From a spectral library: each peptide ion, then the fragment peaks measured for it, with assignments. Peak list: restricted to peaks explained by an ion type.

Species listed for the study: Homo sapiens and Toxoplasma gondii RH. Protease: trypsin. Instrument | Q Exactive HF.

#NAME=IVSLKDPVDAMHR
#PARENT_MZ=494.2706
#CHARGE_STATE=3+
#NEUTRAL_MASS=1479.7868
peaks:
- 173.13(14) (internal SL-CO)
- 175.12(32) (y_1)
- 185.17(45) (a_2)
- 201.12(12) (internal SL)
- 213.16(15) (b_2)
- 244.13(10) (internal KD)
- 312.18(12) (y_2)
- 413.21(15) (y_7 2+)
- 444.25(68) (internal SLKD)
- 514.25(152) (y_4)
- 534.77(24) (y_9 2+)
- 612.26(18) (y_5-NH3)
- 629.28(202) (y_5)
- 656.40(19) (b_6)
- 728.35(36) (y_6)
- 807.39(86) (y_7-H2O)
- 825.40(999) (y_7)
- 940.43(330) (y_8)
- 1068.53(115) (y_9)
Est. probability: 99%